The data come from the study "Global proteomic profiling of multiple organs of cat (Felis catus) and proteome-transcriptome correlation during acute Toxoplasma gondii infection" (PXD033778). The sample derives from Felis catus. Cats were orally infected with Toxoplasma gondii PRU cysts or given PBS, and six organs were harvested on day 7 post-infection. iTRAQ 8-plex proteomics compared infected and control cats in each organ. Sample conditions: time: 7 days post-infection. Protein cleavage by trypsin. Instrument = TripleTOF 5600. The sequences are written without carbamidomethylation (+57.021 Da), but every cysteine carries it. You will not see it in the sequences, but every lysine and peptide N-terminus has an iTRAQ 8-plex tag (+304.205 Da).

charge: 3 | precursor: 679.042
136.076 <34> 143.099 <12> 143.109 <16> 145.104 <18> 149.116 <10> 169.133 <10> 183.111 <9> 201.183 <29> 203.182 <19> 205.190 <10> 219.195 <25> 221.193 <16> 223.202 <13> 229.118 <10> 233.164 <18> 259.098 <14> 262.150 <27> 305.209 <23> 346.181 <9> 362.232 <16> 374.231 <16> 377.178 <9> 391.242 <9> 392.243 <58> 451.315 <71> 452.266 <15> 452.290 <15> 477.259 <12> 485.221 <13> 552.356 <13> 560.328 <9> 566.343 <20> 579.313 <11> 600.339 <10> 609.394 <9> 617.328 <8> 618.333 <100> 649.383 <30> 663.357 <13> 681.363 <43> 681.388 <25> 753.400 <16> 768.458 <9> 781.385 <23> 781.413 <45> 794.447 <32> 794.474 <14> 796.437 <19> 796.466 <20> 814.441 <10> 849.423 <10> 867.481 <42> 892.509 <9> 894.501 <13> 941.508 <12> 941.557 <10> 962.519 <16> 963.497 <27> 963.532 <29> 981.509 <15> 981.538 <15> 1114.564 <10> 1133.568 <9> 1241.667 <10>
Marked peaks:
| m/z | ion |
|---|---|
| 451.315 | y1 |
| 566.343 | y2 |
| 681.363 | y3 |
| 794.447 | y4 |
| 941.508 | y5 |
| 392.243 | b1 |
| 618.333 | b3 |
| 781.413 | b4 |
| 894.501 | b5 |
| 981.509 | b6 |
| 1241.667 | b8 |
| 663.357 | y3-H2O |
| 600.339 | b3-H2O |
| 963.497 | b6-H2O |
| 753.400 | a4 |
| 136.076 | immonium Y |
| 305.209 | cleaved tag |
Possible peptides:
#1 SPEYLSLFIDDK (confident)
Calculated monoisotopic mass: 2034.1135 Da | Intensity explained: 43% | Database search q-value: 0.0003 | Precursor neutral mass: 2034.104 Da | Order taken from the database: P2-E3